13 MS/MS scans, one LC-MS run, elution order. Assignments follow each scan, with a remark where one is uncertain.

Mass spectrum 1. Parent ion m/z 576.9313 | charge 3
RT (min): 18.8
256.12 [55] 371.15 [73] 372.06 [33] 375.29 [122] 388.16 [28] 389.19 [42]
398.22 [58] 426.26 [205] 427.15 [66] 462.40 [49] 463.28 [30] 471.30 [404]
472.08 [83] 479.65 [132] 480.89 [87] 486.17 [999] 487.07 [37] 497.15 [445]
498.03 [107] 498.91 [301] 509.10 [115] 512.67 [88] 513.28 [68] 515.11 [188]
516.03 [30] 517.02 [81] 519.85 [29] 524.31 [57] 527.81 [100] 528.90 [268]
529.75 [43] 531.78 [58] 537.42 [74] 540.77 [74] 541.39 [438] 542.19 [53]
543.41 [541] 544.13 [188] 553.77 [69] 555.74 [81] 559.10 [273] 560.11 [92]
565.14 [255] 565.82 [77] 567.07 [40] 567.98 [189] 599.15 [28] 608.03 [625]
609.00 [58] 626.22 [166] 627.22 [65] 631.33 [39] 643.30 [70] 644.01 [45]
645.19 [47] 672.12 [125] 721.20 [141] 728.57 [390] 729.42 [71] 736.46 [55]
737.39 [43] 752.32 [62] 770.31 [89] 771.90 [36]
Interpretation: unassigned
Measured neutral mass: 1727.772 Da

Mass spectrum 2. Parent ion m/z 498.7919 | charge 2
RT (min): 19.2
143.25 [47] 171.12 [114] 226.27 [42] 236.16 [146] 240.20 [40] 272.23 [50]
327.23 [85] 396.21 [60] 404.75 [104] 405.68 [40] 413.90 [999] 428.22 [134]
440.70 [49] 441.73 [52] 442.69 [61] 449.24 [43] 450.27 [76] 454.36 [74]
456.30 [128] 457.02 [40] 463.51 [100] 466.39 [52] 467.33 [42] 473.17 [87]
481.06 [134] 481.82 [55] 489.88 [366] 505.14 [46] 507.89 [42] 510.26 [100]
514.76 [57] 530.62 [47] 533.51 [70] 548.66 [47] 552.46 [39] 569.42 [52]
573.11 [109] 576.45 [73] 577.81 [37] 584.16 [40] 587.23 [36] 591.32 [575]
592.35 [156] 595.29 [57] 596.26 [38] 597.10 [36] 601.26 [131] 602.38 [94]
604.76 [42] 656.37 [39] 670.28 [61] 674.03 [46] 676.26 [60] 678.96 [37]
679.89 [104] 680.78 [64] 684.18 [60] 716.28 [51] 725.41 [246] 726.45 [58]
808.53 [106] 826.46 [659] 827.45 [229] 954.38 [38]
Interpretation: AVTK[+6.0201]YTSSK[+6.0201] (near certain, 99%)
Calculated monoisotopic mass: 995.5690 Da
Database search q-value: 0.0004
Measured neutral mass: 995.569 Da
Fragment matches: 171.12 [b2] | 240.20 [y2] | 272.23 [b3] | 327.23 [y3] | 404.75 [y7-H2O²⁺] | 413.90 [y7²⁺] | 428.22 [y4] | 463.51 [y8²⁺] | 489.88 [precursor-H2O²⁺] | 569.42 [b5] | 591.32 [y5] | 592.35 [y5+i] | 725.41 [y6] | 726.45 [y6+i] | 808.53 [y7-H2O] | 826.46 [y7]

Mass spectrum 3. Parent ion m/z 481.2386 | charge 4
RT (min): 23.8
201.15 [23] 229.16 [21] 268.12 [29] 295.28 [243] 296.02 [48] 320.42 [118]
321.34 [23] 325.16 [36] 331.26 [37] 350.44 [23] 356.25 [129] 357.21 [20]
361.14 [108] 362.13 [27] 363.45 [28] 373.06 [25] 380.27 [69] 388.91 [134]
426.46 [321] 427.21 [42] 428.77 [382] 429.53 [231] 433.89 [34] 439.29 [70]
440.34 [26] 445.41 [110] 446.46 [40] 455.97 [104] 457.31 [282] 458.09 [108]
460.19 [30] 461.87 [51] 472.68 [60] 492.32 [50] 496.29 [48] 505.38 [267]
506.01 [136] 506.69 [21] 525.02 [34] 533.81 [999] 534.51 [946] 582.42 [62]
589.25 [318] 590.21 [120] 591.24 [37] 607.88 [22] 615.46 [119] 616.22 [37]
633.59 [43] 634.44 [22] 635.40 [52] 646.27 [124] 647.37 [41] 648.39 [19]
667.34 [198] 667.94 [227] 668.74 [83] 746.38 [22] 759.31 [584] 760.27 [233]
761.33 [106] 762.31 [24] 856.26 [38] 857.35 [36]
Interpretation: RGPRGDP[+15.9949]GTVGPP[+15.9949]GPMGER (likely, 70%)
Measured neutral mass: 1920.925 Da
Fragment matches: 295.28 [y5²⁺] | 320.42 [b6²⁺] | 356.25 [b11³⁺] | 361.14 [y3] | 362.13 [y3+i] | 426.46 [b13³⁺] | 428.77 [y8²⁺] | 445.41 [b14³⁺] | 455.97 [b9²⁺] | 457.31 [y9²⁺] | 492.32 [y4] | 505.38 [b10²⁺] | 506.69 [y10²⁺] | 533.81 [b11²⁺] | 582.42 [b12²⁺] | 589.25 [y5] | 590.21 [y5+i] | 646.27 [y6] | 647.37 [y6+i] | 667.34 [b14²⁺] | 759.31 [y7] | 760.27 [y7+i] | 856.26 [y8]

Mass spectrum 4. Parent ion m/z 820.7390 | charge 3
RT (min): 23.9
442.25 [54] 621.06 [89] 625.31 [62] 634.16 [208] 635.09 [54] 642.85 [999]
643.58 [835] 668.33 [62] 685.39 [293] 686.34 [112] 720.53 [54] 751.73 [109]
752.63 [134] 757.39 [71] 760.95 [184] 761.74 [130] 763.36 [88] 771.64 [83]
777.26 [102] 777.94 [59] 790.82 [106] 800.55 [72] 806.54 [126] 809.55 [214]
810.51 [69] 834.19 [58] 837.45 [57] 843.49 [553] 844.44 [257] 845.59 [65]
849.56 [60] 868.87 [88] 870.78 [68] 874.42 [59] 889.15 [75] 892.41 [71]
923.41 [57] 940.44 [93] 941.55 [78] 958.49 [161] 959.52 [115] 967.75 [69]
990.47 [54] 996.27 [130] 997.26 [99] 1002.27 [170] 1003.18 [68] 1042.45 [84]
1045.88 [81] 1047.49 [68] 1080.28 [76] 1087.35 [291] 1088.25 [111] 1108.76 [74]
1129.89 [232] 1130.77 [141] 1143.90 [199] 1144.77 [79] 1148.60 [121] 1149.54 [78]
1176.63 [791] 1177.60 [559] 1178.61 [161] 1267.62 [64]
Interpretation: GGP[+15.9949]GPAGPRGVAGEP[+15.9949]GRDGTP[+15.9949]GGP[+15.9949]GIR (likely, 65%)
Measured neutral mass: 2459.195 Da
Fragment matches: 642.85 [y13²⁺] | 685.39 [y7] | 686.34 [y7+i] | 751.73 [b17²⁺] | 763.36 [b9] | 771.64 [y16²⁺] | 809.55 [b18²⁺] | 843.49 [y9] | 844.44 [y9+i] | 849.56 [y18²⁺] | 940.44 [y10-H2O] | 958.49 [y10] | 959.52 [y10+i] | 990.47 [b12] | 1002.27 [b23²⁺] | 1047.49 [b13] | 1087.35 [b25²⁺] | 1143.90 [b26²⁺] | 1176.63 [b14] | 1177.60 [b14+i] | 1267.62 [y13-NH3]

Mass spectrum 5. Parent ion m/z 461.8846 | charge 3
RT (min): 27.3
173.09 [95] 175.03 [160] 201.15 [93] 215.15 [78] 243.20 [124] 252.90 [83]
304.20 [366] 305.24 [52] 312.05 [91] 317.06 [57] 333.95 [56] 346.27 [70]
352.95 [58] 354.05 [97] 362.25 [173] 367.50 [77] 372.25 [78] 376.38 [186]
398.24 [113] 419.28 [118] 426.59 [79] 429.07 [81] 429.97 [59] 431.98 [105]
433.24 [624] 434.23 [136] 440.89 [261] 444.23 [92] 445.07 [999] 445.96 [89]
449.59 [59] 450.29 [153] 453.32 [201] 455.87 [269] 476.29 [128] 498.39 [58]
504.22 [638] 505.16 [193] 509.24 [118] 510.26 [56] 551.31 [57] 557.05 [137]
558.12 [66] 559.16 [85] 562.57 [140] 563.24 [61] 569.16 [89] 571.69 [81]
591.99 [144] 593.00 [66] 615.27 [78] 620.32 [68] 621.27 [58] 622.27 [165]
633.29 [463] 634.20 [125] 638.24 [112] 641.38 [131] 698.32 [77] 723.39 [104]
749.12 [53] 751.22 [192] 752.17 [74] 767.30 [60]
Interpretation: IQ[+0.9840]HELEEAEER (toss-up, 50%) or LQ[+0.9840]HELEEAEER (toss-up, 50%)
Measured neutral mass: 1382.632 Da
Fragment matches (first sequence): 175.03 [y1] | 215.15 [a2] | 243.20 [b2] | 304.20 [y2] | 317.06 [y5²⁺] | 376.38 [b6²⁺] | 433.24 [y3] | 434.23 [y3+i] | 440.89 [b7²⁺] | 476.29 [b8²⁺] | 504.22 [y4] | 505.16 [y4+i] | 509.24 [b4] | 615.27 [y5-H2O] | 622.27 [b5] | 633.29 [y5] | 634.20 [y5+i]

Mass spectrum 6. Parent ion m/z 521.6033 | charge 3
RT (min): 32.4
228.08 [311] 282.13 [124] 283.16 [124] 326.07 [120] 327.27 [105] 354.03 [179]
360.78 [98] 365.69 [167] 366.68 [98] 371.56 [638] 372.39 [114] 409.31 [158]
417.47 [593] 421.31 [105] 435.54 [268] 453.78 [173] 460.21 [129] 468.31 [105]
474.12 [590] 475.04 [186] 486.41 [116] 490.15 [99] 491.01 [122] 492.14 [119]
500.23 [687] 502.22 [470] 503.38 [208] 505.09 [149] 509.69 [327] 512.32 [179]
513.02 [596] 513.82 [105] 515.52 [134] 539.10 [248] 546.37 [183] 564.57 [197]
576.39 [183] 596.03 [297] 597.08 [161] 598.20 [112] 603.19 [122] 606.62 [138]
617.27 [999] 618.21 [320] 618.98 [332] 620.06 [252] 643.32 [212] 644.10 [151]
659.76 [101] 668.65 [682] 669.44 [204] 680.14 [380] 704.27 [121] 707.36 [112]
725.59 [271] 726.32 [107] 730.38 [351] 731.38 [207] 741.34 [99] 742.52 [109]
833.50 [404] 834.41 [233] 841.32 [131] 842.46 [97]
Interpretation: LNVK[+6.0201]NEELDAMM[+15.9949]K[+6.0201] (likely, 70%) or LNVK[+6.0201]NEELDAM[+15.9949]MK[+6.0201] (long shot, 25%)
Measured neutral mass: 1561.788 Da
Fragment matches (first sequence): 228.08 [b2] | 282.13 [y2-H2O] | 365.69 [y6²⁺] | 417.47 [b7²⁺] | 474.12 [b8²⁺] | 502.22 [y4] | 503.38 [y4+i] | 617.27 [y5] | 618.21 [y5+i] | 618.98 [y10²⁺] | 668.65 [y11²⁺] | 725.59 [y12²⁺] | 730.38 [y6] | 731.38 [y6+i] | 833.50 [b7] | 834.41 [b7+i]

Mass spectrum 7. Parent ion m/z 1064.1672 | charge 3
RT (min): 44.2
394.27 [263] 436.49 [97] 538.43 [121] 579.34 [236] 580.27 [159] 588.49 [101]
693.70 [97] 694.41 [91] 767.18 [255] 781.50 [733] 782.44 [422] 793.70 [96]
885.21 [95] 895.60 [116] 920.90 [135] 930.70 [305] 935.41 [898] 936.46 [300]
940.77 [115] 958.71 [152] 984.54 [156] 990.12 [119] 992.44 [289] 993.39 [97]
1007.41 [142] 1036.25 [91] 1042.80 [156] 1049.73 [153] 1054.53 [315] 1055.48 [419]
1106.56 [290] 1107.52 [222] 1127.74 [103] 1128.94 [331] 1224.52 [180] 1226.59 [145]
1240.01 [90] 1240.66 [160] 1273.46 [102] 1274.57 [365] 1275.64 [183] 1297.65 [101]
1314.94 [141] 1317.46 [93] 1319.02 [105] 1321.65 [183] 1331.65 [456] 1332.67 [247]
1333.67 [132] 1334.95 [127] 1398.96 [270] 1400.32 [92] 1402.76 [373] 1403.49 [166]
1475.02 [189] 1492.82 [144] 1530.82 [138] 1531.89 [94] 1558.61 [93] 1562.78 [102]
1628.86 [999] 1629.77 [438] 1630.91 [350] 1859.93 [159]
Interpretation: none found
Measured neutral mass: 3189.480 Da

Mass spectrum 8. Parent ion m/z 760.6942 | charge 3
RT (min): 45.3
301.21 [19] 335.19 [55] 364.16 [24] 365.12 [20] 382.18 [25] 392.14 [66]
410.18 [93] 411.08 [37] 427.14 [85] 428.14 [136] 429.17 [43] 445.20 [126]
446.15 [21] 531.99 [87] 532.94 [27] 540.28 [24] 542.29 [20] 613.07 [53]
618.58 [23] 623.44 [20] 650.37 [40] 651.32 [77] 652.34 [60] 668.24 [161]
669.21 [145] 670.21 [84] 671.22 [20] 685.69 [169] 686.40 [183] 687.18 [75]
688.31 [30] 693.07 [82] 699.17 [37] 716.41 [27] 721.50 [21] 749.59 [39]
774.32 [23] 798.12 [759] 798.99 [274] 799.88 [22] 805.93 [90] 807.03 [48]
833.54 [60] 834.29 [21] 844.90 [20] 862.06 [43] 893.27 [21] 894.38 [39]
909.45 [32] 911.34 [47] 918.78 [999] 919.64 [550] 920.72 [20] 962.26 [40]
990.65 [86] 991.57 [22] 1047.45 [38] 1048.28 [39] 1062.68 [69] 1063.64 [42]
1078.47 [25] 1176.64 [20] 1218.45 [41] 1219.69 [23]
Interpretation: no confident match
Measured neutral mass: 2279.061 Da

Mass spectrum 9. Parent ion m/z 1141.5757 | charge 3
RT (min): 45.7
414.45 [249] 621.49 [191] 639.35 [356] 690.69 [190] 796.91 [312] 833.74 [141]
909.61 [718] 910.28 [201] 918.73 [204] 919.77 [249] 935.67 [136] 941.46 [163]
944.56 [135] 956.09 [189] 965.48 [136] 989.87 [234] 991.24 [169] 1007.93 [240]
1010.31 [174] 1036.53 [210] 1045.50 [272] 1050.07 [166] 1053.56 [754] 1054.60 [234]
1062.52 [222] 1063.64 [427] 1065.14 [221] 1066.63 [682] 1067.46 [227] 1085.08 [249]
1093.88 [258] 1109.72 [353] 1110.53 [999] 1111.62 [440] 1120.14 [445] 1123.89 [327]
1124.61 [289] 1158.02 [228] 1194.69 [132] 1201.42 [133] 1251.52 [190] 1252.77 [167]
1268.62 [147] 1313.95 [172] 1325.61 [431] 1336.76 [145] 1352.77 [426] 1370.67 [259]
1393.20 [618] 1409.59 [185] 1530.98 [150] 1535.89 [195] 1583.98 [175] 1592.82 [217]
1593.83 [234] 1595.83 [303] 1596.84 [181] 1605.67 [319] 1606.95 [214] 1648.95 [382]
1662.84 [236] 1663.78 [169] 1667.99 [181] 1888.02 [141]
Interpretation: VGAP[+15.9949]GPAGARGSDGSVGPVGPAGPIGSAGPP[+15.9949]GFPGAP[+15.9949]GPK (long shot, 20%) or VGAP[+15.9949]GPAGARGSDGSVGPVGPAGPIGSAGPP[+15.9949]GFP[+15.9949]GAPGPK (long shot, 5%)
Measured neutral mass: 3421.705 Da
Fragment matches (first sequence): 414.45 [y4] | 621.49 [y7-H2O] | 639.35 [y7] | 796.91 [y18²⁺] | 909.61 [y21²⁺] | 935.67 [b23-H2O²⁺] | 944.56 [b23²⁺] | 1007.93 [y23²⁺] | 1036.53 [y11-NH3 or y24²⁺] | 1053.56 [y11] | 1054.60 [y11+i] | 1109.72 [b13] | 1110.53 [y12] | 1111.62 [y12+i] | 1158.02 [y27²⁺] | 1251.52 [y14-NH3] | 1268.62 [y14] | 1325.61 [y15] | 1352.77 [b16] | 1409.59 [b17] | 1535.89 [y17] | 1592.82 [y18] | 1593.83 [y18+i] | 1605.67 [b19] | 1662.84 [b20] | 1888.02 [b23]

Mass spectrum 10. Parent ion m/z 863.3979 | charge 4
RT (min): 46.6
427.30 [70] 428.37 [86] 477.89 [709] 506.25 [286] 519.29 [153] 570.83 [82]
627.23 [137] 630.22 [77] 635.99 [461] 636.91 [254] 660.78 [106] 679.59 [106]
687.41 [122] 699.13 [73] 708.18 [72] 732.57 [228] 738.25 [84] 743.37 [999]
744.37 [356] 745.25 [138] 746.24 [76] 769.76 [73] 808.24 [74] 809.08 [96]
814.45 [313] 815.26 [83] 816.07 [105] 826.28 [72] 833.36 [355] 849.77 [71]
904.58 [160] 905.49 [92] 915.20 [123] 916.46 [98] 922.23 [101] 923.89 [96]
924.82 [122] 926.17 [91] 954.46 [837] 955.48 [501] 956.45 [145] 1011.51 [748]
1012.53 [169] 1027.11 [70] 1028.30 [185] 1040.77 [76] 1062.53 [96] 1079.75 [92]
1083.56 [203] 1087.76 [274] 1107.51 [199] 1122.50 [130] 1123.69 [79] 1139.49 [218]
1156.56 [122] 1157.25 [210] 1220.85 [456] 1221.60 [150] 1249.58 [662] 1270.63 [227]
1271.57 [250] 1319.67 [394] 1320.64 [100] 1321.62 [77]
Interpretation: GNSGEP[+15.9949]GAP[+15.9949]GNKGDTGAKGEP[+15.9949]GATGVQGPP[+15.9949]GPAGEEGK (long shot, 35%)
Measured neutral mass: 3449.562 Da
Fragment matches: 427.30 [b5-H2O] | 477.89 [y10²⁺] | 506.25 [y11²⁺] | 519.29 [y5] | 635.99 [b14²⁺] | 687.41 [y7] | 699.13 [y15²⁺] | 744.37 [y8] | 745.25 [y8+i] | 814.45 [b18²⁺ or b27³⁺] | 833.36 [b28³⁺] | 954.46 [y10] | 955.48 [y10+i] | 1011.51 [y11] | 1012.53 [y11+i] | 1028.30 [b23²⁺] | 1122.50 [y12-NH3] | 1123.69 [y12-NH3+i] | 1139.49 [y12] | 1156.56 [b26²⁺] | 1220.85 [b27²⁺] | 1221.60 [y13-NH3] | 1270.63 [b14]

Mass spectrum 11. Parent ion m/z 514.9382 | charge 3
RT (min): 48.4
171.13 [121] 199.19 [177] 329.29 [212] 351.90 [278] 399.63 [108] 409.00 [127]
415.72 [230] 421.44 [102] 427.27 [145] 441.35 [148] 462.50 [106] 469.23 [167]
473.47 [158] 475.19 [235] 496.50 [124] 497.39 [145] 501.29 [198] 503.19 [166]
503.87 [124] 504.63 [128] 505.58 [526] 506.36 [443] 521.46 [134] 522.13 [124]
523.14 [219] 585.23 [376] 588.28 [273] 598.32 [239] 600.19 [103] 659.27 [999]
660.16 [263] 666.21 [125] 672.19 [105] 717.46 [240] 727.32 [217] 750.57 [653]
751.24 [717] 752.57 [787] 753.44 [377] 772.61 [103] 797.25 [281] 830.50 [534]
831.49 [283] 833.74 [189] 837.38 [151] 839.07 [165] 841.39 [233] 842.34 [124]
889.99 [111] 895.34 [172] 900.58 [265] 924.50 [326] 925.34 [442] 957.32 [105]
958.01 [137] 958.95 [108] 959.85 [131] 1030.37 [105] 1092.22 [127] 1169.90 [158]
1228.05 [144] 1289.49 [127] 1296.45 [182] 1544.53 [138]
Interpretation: K[+6.0201]VLGNPSNEEMNAK[+6.0201] (toss-up, 50%)
Measured neutral mass: 1541.793 Da
Fragment matches: 329.29 [b3-H2O] | 351.90 [b7²⁺] | 409.00 [b8²⁺] | 421.44 [y7²⁺] | 469.23 [y4] | 473.47 [b9²⁺] | 501.29 [b5-NH3] | 598.32 [y5] | 727.32 [y6] | 841.39 [y7] | 842.34 [y7+i]

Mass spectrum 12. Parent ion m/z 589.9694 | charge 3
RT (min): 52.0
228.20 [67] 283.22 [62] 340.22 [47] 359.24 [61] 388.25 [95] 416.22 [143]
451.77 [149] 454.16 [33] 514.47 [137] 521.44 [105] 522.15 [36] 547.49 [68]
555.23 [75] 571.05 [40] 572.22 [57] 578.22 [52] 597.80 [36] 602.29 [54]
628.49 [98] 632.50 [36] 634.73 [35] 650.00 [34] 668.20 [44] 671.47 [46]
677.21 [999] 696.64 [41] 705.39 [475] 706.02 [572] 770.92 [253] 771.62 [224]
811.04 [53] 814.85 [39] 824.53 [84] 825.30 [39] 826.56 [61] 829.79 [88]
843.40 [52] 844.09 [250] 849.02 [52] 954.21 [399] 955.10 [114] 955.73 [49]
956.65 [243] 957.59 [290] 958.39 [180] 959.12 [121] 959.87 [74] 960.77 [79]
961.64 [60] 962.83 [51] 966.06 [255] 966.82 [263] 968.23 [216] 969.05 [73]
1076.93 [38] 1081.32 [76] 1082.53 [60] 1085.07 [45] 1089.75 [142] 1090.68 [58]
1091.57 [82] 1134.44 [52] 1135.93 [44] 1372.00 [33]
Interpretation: AGVMGPP[+15.9949]GNRGSTGPAGIR (long shot, 35%)
Measured neutral mass: 1766.886 Da
Fragment matches: 228.20 [b3] | 359.24 [b4] | 388.25 [a5] | 416.22 [y4 or b5] | 451.77 [y14³⁺] | 514.47 [y16³⁺] | 628.49 [y13²⁺ or b14²⁺] | 671.47 [y7] | 677.21 [y14²⁺ or b15²⁺] | 705.39 [y15²⁺] | 770.92 [y16²⁺] | 849.02 [y18²⁺]

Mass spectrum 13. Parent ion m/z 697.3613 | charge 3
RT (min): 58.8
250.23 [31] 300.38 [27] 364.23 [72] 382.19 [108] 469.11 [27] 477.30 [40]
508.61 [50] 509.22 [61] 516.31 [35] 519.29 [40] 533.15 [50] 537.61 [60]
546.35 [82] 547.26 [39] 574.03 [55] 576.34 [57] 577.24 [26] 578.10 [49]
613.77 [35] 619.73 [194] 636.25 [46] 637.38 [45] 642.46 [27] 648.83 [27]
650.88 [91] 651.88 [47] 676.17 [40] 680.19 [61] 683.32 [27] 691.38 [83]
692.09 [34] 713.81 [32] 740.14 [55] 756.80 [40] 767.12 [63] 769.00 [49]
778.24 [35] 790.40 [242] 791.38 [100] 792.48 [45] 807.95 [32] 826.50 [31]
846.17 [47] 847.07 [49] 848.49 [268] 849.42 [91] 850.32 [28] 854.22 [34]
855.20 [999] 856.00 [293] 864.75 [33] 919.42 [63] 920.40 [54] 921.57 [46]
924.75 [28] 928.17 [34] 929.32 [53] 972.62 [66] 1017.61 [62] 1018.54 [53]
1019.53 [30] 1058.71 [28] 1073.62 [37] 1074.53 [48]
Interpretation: FSM[+15.9949]PGFK[+6.0201]AEGPEVDVNLPK[+6.0201] (near certain, 98%)
Calculated monoisotopic mass: 2089.0593 Da
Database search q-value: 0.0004
Measured neutral mass: 2089.062 Da
Fragment matches: 250.23 [y2] | 382.19 [b3] | 477.30 [y4] | 576.34 [y5] | 577.24 [y5+i] | 619.73 [y17³⁺] | 650.88 [b12²⁺] | 683.32 [b6] | 691.38 [y6] | 790.40 [y7] | 791.38 [y7+i] | 855.20 [y16²⁺] | 1073.62 [y10] | 1074.53 [b10]

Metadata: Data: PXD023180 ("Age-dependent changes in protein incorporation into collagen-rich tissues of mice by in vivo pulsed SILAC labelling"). Source organism: Mus musculus. Conditions of this sample: treatment: pulsed SILAC heavy lysine diet. Digestion enzyme: trypsin. Fragmentation | CID. The fragment scans are low resolution (about ±0.5 m/z).